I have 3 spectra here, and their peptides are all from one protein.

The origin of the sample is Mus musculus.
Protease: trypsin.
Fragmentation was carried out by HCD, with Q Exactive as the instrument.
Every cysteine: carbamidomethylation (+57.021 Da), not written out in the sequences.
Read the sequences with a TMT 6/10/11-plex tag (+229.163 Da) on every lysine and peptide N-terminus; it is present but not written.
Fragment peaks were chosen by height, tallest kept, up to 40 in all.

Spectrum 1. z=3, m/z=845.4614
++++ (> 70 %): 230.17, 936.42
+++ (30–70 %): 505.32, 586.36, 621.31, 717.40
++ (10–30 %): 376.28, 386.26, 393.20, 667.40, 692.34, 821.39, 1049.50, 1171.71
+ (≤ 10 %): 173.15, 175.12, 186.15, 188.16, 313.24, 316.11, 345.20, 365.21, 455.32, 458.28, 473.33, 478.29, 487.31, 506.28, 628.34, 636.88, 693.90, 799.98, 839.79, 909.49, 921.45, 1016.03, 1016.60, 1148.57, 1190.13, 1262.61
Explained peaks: 376.28 -> y1 +K, 505.32 -> y2 +E, 717.40 -> y4 +PD, 1171.71 -> y6 +PK, 586.36 -> y6^2+, 636.88 -> y7^2+ +T, 693.90 -> y8^2+ +N, 799.98 -> y10^2+ +IV, 393.20 -> b1 +M[+31.9898], 506.28 -> b2 +L, 621.31 -> b3 +D, 692.34 -> b4 +A, 821.39 -> b5 +E, 936.42 -> b6 +D, 1049.50 -> b7 +I, 1148.57 -> b8 +V, 1262.61 -> b9 +N, 909.49 -> b12^2+ +TPK, 487.31 -> y2-H2O, 365.21 -> a1, 478.29 -> a2, 839.79 -> precursor-NH3^3+, 316.11 -> int DAE, 455.32 -> int PK, 667.40 -> int PKPD, 230.17 -> intact tag
Top hit: M[+31.9898]LDAEDIVNTPKPDEK
Match probability: 0.90

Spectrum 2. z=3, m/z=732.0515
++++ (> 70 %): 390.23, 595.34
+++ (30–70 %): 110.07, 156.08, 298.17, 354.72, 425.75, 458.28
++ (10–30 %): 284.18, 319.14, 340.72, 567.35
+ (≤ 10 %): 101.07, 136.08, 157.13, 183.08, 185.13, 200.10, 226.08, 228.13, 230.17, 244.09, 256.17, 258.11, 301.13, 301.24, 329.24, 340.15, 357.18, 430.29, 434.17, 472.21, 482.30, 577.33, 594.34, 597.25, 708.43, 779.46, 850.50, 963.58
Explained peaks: 156.08 -> y1 +H, 319.14 -> y2 +Y, 434.17 -> y3 +D, 329.24 -> b1 +V, 458.28 -> b2 +E, 595.34 -> b3 +H, 298.17 -> b3^2+, 708.43 -> b4 +I, 354.72 -> b4^2+, 779.46 -> b5 +A, 390.23 -> b5^2+, 850.50 -> b6 +A, 425.75 -> b6^2+, 963.58 -> b7 +L, 482.30 -> b7^2+, 301.13 -> y2-H2O, 577.33 -> b3-H2O, 301.24 -> a1, 430.29 -> a2, 567.35 -> a3, 157.13 -> int IA-CO, 185.13 -> int IA, 200.10 -> int AQ, 226.08 -> int NE-H2O, 228.13 -> int LN, 244.09 -> int NE, 256.17 -> int IAA, 258.11 -> int QE, 357.18 -> int ELN, 472.21 -> int NELD, 101.07 -> Imm-Q, 110.07 -> Imm-H, 136.08 -> Imm-Y, 230.17 -> intact tag
Top hit: VEHIAALAQELNELDYH
Match probability: 0.99

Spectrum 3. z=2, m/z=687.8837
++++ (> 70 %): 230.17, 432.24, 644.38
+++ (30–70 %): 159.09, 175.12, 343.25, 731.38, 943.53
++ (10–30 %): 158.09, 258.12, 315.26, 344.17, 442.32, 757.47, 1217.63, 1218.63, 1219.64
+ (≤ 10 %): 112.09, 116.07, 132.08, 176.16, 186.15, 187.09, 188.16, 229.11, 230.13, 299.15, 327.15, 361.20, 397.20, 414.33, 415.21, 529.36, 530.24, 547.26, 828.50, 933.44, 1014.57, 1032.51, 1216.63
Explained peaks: 175.12 -> y1 +R, 361.20 -> y2 +W, 432.24 -> y3 +A, 547.26 -> y4 +N[+0.9840], 731.38 -> y6 +IA, 933.44 -> y8 +SD, 1032.51 -> y9 +V, 343.25 -> b1 +L, 442.32 -> b2 +V, 529.36 -> b3 +S, 644.38 -> b4 +D, 757.47 -> b5 +I, 828.50 -> b6 +A, 943.53 -> b7 +N[+0.9840], 1014.57 -> b8 +A, 158.09 -> y1-NH3, 344.17 -> y2-NH3, 415.21 -> y3-NH3, 530.24 -> y4-NH3, 315.26 -> a1, 414.33 -> a2, 230.13 -> int AW-CO, 258.12 -> int AW, 112.09 -> Imm-R-NH3, 159.09 -> Imm-W, 230.17 -> intact tag
Top hit: LVSDIAN[+0.9840]AWR
Match probability: 0.99

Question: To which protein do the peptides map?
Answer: Alpha-actinin-3 (Actn3, O88990).

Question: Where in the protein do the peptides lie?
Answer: MLDAEDIVNTPKPDEK (234-249), LVSDIANAWR (373-382), VEHIAALAQELNELDYH (464-480).

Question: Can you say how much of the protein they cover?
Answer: Together they cover 43 out of 900 residues (5%).